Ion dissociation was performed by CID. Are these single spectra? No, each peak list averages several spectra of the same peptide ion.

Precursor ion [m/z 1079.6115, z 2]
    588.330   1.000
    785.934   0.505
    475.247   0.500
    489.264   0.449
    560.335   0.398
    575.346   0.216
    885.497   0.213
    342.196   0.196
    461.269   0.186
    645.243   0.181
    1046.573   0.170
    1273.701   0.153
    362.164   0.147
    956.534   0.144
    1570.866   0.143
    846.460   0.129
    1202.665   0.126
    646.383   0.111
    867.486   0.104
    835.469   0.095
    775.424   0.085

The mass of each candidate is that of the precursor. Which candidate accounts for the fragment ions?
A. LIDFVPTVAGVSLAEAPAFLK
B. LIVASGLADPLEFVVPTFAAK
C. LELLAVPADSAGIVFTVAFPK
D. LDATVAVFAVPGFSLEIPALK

Selected: A, LIDFVPTVAGVSLAEAPAFLK.

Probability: 99%
Peak identities: 575.346 y5 | 646.383 y6 +A | 775.424 y7 +E | 846.460 y8 +A | 1046.573 y10 +SL | 1202.665 y12 +GV | 1273.701 y13 +A | 1570.866 y16 +PTV | 785.934 y16(2+) | 835.469 y17(2+) +V | 342.196 b3 +LID | 489.264 b4 +F | 588.330 b5 +V | 885.497 b8 +PTV | 956.534 b9 +A | 461.269 y4-NH3 | 867.486 b8-H2O | 560.335 a5 | 362.164 int(DFV) | 475.247 int(IDFV)